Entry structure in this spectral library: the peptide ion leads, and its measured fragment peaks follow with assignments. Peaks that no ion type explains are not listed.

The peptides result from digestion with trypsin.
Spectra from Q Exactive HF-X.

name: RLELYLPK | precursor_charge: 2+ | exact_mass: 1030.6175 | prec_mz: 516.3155
Peak m/z, I, annotation
101.108, 6, imm K
102.055, 10, imm E
129.102, 73, y1-H2O
130.086, 12, y1-NH3
136.076, 26, imm Y
147.113, 34, y1
226.155, 27, y2-H2O
227.139, 4, y2-NH3
244.166, 100, y2
399.235, 7, b3
512.320, 24, b4
647.388, 20, a5
658.356, 6, b5-NH3
675.383, 74, b5
760.472, 92, a6
788.467, 83, b6
END
Certainty: confident

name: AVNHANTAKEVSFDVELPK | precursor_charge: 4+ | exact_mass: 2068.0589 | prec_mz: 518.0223
Peak m/z, I, annotation
102.055, 13, imm E
110.072, 15, imm H
120.081, 100, imm F
129.102, 82, y1-H2O
130.086, 14, y1-NH3
143.118, 20, a2
147.113, 27, y1
153.102, 4, b2-H2O
171.113, 13, b2
187.108, 15, internal VS
201.123, 10, internal EV-CO
207.113, 5, internal SF-CO
215.103, 6, internal DV
226.155, 16, y2-H2O
229.118, 9, internal EV
235.107, 7, internal SF
244.165, 91, y2
252.109, 5, internal NH
258.145, 6, internal KE
263.102, 5, internal FD
344.144, 6, internal DVE
357.249, 16, y3
422.215, 4, b4
468.281, 10, y4-H2O
486.292, 25, y4
493.251, 7, b5
508.773, 4, y9-NH3²⁺
509.758, 5, b10-H2O²⁺
568.295, 7, b11²⁺
585.361, 16, y5
602.807, 4, b12-H2O²⁺
603.303, 5, b12-NH3²⁺
607.293, 6, b6
611.813, 5, b12²⁺
700.388, 18, y6
708.345, 5, b7
742.859, 10, b14²⁺
761.373, 7, b8-H2O
779.379, 15, b8
END
Certainty: confident